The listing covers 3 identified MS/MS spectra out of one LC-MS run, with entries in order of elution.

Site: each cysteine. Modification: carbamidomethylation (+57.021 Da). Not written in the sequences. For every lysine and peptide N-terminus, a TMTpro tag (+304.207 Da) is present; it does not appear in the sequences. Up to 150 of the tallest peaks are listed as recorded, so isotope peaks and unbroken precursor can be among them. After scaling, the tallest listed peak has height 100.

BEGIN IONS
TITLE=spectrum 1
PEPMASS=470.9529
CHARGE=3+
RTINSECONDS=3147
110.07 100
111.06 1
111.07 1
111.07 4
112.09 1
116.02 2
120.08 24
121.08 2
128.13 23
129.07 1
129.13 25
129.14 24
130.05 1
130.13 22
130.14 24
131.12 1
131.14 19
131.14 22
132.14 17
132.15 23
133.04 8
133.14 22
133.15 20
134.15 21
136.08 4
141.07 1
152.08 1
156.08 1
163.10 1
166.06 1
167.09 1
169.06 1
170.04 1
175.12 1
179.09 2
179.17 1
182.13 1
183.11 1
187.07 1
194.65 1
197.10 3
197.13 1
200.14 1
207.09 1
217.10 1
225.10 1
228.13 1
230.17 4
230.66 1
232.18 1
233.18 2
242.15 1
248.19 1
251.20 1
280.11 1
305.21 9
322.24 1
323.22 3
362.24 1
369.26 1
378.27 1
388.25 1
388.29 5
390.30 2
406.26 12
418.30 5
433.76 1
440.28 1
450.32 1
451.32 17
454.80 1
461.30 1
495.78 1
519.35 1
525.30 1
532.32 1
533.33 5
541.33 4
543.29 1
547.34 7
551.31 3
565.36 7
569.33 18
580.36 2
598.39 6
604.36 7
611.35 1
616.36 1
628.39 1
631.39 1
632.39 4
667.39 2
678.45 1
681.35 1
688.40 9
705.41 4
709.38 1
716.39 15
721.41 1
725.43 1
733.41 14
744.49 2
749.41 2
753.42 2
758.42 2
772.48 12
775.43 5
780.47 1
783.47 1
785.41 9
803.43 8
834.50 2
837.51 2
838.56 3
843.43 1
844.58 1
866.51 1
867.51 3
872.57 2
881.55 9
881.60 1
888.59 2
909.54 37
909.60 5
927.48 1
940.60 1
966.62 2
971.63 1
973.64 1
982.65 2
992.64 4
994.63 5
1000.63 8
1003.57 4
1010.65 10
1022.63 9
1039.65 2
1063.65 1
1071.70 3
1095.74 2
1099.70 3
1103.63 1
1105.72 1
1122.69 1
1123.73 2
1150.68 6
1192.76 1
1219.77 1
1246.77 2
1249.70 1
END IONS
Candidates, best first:
  LEGELNK (90%)
Modifications: only the fixed ones; Chemical formula: C50[13C]14H109N11[15N]4O19; Bonds covered: 6 of 6; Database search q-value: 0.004; Residues the ladder does not order: none
Assignments:
451.32 → y_1 +K
565.36 → y_2 +N
678.45 → y_3 +L
418.30 → b_1 +L
547.34 → b_2 +E
604.36 → b_3 +G
733.41 → b_4 +E
390.30 → a_1
519.35 → a_2
705.41 → a_4
305.21 → tag ion
128.13 → reporter
129.13 → reporter
129.14 → reporter
130.13 → reporter
130.14 → reporter
131.14 → reporter
131.14 → reporter
132.14 → reporter
132.15 → reporter
133.14 → reporter
133.15 → reporter
134.15 → reporter

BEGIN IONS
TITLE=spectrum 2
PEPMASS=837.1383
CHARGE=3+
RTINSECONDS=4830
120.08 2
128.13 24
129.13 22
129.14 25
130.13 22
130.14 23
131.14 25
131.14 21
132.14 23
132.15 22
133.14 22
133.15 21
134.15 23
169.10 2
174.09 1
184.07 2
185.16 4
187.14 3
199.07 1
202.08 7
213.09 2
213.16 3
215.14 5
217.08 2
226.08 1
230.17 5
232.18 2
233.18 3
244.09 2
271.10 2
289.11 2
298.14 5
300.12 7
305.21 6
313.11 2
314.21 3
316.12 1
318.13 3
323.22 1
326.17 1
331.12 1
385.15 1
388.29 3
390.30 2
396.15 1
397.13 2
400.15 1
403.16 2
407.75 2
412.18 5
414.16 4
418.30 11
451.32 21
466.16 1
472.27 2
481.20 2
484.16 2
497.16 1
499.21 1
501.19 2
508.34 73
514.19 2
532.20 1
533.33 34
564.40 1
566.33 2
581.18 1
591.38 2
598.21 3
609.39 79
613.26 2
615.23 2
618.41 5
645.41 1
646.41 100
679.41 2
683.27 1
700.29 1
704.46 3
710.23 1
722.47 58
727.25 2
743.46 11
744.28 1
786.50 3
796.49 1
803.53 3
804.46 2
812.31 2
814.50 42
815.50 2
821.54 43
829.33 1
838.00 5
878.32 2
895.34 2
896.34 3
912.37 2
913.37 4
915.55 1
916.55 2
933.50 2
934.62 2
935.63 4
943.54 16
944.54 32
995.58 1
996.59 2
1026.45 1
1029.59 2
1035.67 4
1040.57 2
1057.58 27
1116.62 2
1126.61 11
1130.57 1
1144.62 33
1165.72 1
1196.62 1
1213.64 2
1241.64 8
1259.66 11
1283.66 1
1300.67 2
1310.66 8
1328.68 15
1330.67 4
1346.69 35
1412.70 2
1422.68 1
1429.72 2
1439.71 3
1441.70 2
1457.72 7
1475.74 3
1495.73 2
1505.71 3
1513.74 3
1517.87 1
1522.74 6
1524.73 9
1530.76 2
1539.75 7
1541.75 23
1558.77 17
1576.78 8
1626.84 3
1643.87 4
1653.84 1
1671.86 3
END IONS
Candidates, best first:
  IDLPAENSNSETIVITGK (99%)
Modifications: only the fixed ones; Chemical formula: C97[13C]14H187N23[15N]4O37; Bonds covered: 15 of 17; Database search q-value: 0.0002; Residues the ladder does not order: N9-E11
Assignments:
451.32 → y_1 +K
508.34 → y_2 +G
609.39 → y_3 +T
722.47 → y_4 +I
821.54 → y_5 +V
934.62 → y_6 +I
1035.67 → y_7 +T
418.30 → b_1 +I
533.33 → b_2 +D
646.41 → b_3 +L
743.46 → b_4 +P
814.50 → b_5 +A
943.54 → b_6 +E
1057.58 → b_7 +N
1144.62 → b_8 +S
591.38 → y_3-H2O
704.46 → y_4-H2O
803.53 → y_5-H2O
796.49 → b_5-H2O
1126.61 → b_8-H2O
1241.64 → b_9-NH3
1457.72 → b_11-NH3
1558.77 → b_12-NH3
390.30 → a_1
618.41 → a_3
786.50 → a_5
915.55 → a_6
1029.59 → a_7
1116.62 → a_8
169.10 → PA internal
174.09 → NS-CO internal
184.07 → NS-H2O internal
185.16 → IV-CO internal
187.14 → TI-CO internal
199.07 → SE-H2O internal
202.08 → NS internal
213.16 → IV internal
215.14 → TI internal
217.08 → SE internal
226.08 → EN-H2O internal
244.09 → EN internal
271.10 → SNS-H2O internal
289.11 → SNS internal
298.14 → PAE internal
300.12 → SET-H2O internal
313.11 → ENS-H2O internal
314.21 → TIV internal
316.12 → NSN internal
318.13 → SET internal
326.17 → DLP internal
331.12 → ENS internal
403.16 → NSNS internal
412.18 → PAEN internal
499.21 → PAENS internal
613.26 → PAENSN internal
305.21 → tag ion
128.13 → reporter
129.13 → reporter
129.14 → reporter
130.13 → reporter
130.14 → reporter
131.14 → reporter
131.14 → reporter
132.14 → reporter
132.15 → reporter
133.14 → reporter
133.15 → reporter
134.15 → reporter
815.50 → b_5 M+1

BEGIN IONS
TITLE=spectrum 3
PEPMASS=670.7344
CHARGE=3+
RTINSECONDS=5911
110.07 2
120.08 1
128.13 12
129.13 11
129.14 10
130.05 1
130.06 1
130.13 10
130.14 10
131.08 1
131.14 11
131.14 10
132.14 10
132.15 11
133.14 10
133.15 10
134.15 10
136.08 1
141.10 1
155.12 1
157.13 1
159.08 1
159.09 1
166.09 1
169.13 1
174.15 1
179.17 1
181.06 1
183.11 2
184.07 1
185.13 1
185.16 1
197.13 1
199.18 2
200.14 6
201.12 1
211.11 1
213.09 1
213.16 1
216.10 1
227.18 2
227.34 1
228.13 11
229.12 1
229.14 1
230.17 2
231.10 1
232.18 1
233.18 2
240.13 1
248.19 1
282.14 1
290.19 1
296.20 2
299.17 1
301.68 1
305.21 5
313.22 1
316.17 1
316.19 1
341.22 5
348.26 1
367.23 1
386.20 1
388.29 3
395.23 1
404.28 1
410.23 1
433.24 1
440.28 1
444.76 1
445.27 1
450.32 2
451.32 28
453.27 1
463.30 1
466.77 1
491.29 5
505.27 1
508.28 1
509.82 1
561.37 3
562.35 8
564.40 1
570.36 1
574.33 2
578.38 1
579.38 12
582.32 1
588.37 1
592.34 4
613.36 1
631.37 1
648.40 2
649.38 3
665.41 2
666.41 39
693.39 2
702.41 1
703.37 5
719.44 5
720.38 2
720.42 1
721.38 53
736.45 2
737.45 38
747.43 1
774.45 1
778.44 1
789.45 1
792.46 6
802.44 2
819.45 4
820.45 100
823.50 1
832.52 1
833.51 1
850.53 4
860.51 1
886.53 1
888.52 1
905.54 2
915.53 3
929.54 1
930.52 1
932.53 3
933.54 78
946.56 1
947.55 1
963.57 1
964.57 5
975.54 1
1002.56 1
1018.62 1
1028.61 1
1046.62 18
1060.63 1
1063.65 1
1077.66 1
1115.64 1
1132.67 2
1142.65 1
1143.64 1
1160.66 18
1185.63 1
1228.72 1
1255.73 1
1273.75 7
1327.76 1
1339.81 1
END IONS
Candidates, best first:
  WTEVLLNIASQK (99%)
Modifications: only the fixed ones; Chemical formula: C80[13C]14H154N18[15N]4O25; Bonds covered: 11 of 11; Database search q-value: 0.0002; Residues the ladder does not order: none
Assignments:
451.32 → y_1 +K
579.38 → y_2 +Q
290.19 → y_2 2+
666.41 → y_3 +S
737.45 → y_4 +A
850.53 → y_5 +I
964.57 → y_6 +N
1077.66 → y_7 +L
491.29 → b_1 +W
592.34 → b_2 +T
721.38 → b_3 +E
820.45 → b_4 +V
933.54 → b_5 +L
1046.62 → b_6 +L
1160.66 → b_7 +N
1273.75 → b_8 +I
561.37 → y_2-H2O
562.35 → y_2-NH3
648.40 → y_3-H2O
649.38 → y_3-NH3
719.44 → y_4-H2O
720.42 → y_4-NH3
832.52 → y_5-H2O
833.51 → y_5-NH3
946.56 → y_6-H2O
947.55 → y_6-NH3
1060.63 → y_7-NH3
574.33 → b_2-H2O
703.37 → b_3-H2O
802.44 → b_4-H2O
915.53 → b_5-H2O
1028.61 → b_6-H2O
1142.65 → b_7-H2O
1143.64 → b_7-NH3
1255.73 → b_8-H2O
1327.76 → b_9-NH3
463.30 → a_1
693.39 → a_3
792.46 → a_4
905.54 → a_5
1018.62 → a_6
1132.67 → a_7
131.08 → AS-CO internal
157.13 → IA-CO internal
159.08 → AS internal
185.13 → IA internal
185.16 → VL-CO internal
199.18 → LL-CO internal
200.14 → LN-CO internal
201.12 → EV-CO internal
211.11 → EV-H2O internal
213.09 → TE-H2O internal
213.16 → VL internal
216.10 → SQ internal
227.18 → LL internal
228.13 → LN internal
229.12 → EV internal
231.10 → TE internal
299.17 → NIA internal
341.22 → LLN internal
386.20 → NIAS internal
440.28 → VLLN internal
159.09 → immonium W
305.21 → tag ion
128.13 → reporter
129.13 → reporter
129.14 → reporter
130.13 → reporter
130.14 → reporter
131.14 → reporter
131.14 → reporter
132.14 → reporter
132.15 → reporter
133.14 → reporter
133.15 → reporter
134.15 → reporter
229.14 → LN internal M+1

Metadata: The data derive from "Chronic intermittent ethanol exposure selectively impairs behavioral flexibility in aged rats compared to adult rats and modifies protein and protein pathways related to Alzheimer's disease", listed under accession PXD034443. Sample source (organism): Rattus norvegicus. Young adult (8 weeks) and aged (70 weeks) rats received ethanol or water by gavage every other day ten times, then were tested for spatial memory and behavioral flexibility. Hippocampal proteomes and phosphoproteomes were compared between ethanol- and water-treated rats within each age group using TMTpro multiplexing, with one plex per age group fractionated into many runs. Experimental condition: material: hippocampus; time: aged (70 weeks old at start); tmt mix: ethanol gavage and water gavage rats; fraction: 23. Proteolysis was carried out with trypsin. Recorded on Q Exactive HF.